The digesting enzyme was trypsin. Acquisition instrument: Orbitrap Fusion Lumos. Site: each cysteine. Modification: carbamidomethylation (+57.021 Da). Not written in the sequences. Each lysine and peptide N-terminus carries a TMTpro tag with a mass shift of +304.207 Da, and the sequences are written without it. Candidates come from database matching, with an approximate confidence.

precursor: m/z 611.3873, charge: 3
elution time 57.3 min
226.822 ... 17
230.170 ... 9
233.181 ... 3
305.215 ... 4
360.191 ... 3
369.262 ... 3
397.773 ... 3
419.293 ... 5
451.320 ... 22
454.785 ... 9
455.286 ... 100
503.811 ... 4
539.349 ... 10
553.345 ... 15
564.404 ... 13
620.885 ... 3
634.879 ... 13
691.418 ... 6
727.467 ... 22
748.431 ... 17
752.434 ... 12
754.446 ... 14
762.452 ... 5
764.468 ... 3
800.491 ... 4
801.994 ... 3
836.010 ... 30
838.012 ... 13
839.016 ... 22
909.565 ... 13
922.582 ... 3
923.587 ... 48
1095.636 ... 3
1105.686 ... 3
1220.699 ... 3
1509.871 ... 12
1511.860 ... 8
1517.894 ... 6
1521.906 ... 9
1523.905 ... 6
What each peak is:
451.320: y_1+
564.404: y_2+
727.467: y_3+
923.587: y_5+
1095.636: y_7+
369.262: b_1++
397.773: b_2++
909.565: b_3+
455.286: b_3++
503.811: b_4++
1105.686: b_5+
553.345: b_5++
634.879: b_6++
691.418: b_7++
360.191: int. PVY
305.215: tag ion
Rank 1: KGDPVYLK
Certainty: 0.99
Modified residues: only the fixed ones; Elemental formula: C67[13C]21H145N13[15N]6O21; Monoisotopic mass: 1831.1389 Da; Error: +0.6 ppm; Intensity explained: 55%; Observed mass: 1831.140 Da; Stretches of unproven order: none